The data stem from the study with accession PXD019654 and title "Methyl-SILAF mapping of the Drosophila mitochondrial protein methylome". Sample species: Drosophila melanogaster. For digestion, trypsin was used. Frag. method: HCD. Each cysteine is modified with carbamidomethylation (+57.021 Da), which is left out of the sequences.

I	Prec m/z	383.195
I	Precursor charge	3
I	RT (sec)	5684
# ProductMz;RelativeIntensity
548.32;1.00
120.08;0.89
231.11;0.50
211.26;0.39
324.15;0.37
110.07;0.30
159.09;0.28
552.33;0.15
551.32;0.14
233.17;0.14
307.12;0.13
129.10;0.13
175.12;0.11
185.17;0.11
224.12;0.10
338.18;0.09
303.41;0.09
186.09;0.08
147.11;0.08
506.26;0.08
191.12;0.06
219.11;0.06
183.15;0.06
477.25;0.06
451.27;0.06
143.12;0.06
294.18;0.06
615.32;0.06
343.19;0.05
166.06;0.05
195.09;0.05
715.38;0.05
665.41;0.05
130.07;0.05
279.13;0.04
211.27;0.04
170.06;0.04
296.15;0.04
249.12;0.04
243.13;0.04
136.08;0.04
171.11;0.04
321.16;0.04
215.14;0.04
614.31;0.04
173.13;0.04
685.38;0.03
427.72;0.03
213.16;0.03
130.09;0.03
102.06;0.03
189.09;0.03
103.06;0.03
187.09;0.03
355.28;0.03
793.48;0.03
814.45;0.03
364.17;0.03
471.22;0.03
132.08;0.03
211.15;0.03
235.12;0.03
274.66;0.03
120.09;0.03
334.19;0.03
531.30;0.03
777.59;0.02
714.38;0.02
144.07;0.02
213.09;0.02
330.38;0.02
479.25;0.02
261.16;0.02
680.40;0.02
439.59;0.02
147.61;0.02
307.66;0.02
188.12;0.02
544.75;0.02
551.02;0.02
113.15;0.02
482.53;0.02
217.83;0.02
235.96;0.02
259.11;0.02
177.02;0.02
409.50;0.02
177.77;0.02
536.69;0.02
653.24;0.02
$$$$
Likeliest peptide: EFWHPIYR (confidence 0.98)
Elemental formula: C57H74N14O12 | Calculated mass: 1146.5611 Da | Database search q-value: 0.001 | From protein: Carboxylic ester hydrolase (alpha-Est10, A0A0B4K6L1) | Precursor neutral mass: 1146.563 Da
Peak labels: a1 102.06 | imm H 110.07 | imm F 120.08 | imm Y 136.08 | imm W 159.09 | y1 175.12 | internal PI-CO 183.15 | internal PI 211.15 | internal HP 235.12 | a2 249.12 | b2-H2O 259.11 | y4²⁺ 274.66 | internal WH-CO 296.15 | y2-NH3 321.16 | internal WH 324.15 | y2 338.18 | y5²⁺ 343.19 | y6-NH3²⁺ 427.72 | y3 451.27 | internal FWH 471.22 | y4-NH3 531.30 | y4 548.32 | y5 685.38